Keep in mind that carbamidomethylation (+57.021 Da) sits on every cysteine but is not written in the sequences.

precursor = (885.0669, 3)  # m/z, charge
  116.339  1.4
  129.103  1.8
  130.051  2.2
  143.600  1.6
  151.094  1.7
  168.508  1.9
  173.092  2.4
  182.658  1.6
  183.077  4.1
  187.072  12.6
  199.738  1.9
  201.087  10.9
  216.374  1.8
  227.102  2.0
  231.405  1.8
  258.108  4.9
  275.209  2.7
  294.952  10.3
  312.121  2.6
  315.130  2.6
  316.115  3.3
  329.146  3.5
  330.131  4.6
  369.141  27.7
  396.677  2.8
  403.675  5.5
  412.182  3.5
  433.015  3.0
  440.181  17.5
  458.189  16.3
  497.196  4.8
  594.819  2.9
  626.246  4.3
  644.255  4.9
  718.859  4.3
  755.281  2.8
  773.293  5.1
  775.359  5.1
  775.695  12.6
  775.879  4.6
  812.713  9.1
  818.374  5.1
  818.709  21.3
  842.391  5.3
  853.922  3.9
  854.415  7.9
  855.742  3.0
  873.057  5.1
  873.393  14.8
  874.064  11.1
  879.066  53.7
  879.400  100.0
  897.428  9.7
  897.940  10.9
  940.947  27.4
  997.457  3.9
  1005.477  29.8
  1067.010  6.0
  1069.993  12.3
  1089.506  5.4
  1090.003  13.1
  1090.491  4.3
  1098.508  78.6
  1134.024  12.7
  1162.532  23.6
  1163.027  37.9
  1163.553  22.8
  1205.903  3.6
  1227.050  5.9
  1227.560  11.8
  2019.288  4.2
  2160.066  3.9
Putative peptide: EAEGAGEESSGVDTM[Oxidation]THNNFWLKK, probable
Mods: oxidation on M15 | Molecular formula: C112H169N31O42S | Precursor error: +1.0 ppm | Cleavages seen: 11 of 23 | Protein: Sorting nexin-4 (SNX4, O95219) | Protein's organism: Homo sapiens | Order not shown by the fragments: E1-A2, G11-V12, D13-L22
Assignments:
m/z 129.103: y1-H2O
m/z 173.092: a2
m/z 183.077: b2-H2O
m/z 187.072: int(EG)
m/z 201.087: b2
m/z 258.108: int(AEG)
m/z 275.209: y2
m/z 312.121: b3-H2O
m/z 315.130: int(EGAG)
m/z 316.115: int(GEE)
m/z 329.146: int(AEGA)
m/z 330.131: b3
m/z 369.141: b4-H2O
m/z 440.181: b5-H2O
m/z 458.189: b5
m/z 497.196: b6-H2O
m/z 626.246: b7-H2O
m/z 644.255: b7
m/z 755.281: b8-H2O
m/z 773.293: b8
m/z 775.359: y21 3+
m/z 775.695: y21 3+ 13C
m/z 775.879: y12 2+
m/z 818.374: y22 3+
m/z 853.922: y14 2+
m/z 879.066: p-H2O 3+
m/z 879.400: p-NH3 3+
m/z 897.428: y15 2+
m/z 940.947: y16 2+
m/z 1005.477: y17 2+
m/z 1069.993: y18 2+
m/z 1089.506: y19-H2O 2+
m/z 1090.003: y19-NH3 2+
m/z 1098.508: y19 2+
m/z 1134.024: y20 2+
m/z 1162.532: y21 2+
m/z 1163.027: y21 2+ 13C
m/z 1227.050: y22 2+
m/z 1227.560: y22 2+ 13C

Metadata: The sample material stems from Homo sapiens. Peptides were generated by digestion with trypsin. Fragmentation method: HCD.